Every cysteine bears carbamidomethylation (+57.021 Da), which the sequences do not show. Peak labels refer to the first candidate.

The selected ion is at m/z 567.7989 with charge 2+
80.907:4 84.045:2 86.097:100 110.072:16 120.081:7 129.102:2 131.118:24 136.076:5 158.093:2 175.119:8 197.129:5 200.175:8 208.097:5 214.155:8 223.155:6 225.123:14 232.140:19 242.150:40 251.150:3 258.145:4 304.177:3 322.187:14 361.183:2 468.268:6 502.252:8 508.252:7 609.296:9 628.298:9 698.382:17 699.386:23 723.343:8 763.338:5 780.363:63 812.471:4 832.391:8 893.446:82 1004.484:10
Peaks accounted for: imm. E-H2O (84.045), imm. L/I (86.097), imm. F (120.081), y1-NH3 (158.093), y1 (175.119), a2 (214.155), b2-NH3 (225.123), y2 (232.140), b2 (242.150), y3 (361.183), y9-H2O^2+ (502.252), y4 (508.252), y5 (609.296), y6 (723.343), y7-NH3 (763.338), y7 (780.363), y8 (893.446), y9-NH3 (1004.484)
Proposed sequence: IQIGNTFEGR
Assignment confidence: confident
Monoisotopic mass: 1133.5829 Da | Mass error: +0.3 ppm | Backbone bonds with an ion: 8 of 9 | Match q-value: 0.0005 | Organism: Rattus norvegicus

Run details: Sample source (organism): Rattus norvegicus. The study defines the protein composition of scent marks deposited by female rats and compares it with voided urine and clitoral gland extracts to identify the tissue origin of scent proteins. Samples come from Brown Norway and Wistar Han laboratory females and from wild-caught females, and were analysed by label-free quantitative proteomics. Scent marks, urine or clitoral gland extracts diluted in 25 mM ammonium bicarbonate, in-solution trypsin digestion; nanoLC C18 (50 cm) 3-40% acetonitrile gradient, Q Exactive or Q Exactive HF, DDA top-10 HCD, label-free quantification. Sample details: method: nanoLC-MS/MS, data-dependent acquisition, label-free. The sample was digested using trypsin.